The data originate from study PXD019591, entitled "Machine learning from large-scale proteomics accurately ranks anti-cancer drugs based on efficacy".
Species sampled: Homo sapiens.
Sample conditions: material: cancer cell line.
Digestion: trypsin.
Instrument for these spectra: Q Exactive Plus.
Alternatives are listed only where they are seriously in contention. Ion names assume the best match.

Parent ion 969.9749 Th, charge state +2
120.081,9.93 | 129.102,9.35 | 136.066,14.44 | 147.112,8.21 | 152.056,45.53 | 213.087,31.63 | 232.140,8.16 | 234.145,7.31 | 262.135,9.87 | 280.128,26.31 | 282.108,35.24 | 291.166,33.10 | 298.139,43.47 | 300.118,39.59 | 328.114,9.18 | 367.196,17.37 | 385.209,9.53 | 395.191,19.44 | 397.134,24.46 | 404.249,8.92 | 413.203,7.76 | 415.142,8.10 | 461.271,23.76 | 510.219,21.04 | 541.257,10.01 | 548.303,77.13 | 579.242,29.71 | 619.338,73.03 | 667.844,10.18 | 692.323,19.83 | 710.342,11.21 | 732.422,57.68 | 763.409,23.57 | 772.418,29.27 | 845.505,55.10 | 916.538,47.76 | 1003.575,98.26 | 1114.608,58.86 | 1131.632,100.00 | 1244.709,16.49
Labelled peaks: 147.112 is y_1, 234.145 is y_2, 291.166 is y_3, 404.249 is y_4, 461.271 is y_5, 548.303 is y_6, 619.338 is y_7, 732.422 is y_8, 845.505 is y_9, 916.538 is y_10, 1003.575 is y_11, 1131.632 is y_12, 1244.709 is y_13, 772.418 is y_16^2, 129.102 is y_1-H2O, 1114.608 is y_12-NH3, 763.409 is y_16-H2O^2, 298.139 is b_3-H3PO4, 395.191 is b_4-H3PO4, 510.219 is b_5-H3PO4, 213.087 is int DP, 282.108 is int PDS-H2O, 300.118 is int PDS, 328.114 is int DPD, 413.203 is int PDSI, 415.142 is int DPDS, 541.257 is int PDSIQ
Match: S(+79.97)IDPDSIQSALLASGLGSK
Posterior probability: 0.98
Monoisotopic mass: 1937.9347 Da
Precursor mass error: +0.3 ppm
Intensity explained: 80%
Protein match: Protein strawberry notch homolog 1 (SBNO1, A3KN83)
Location: 794-812
Measured neutral mass: 1937.935 Da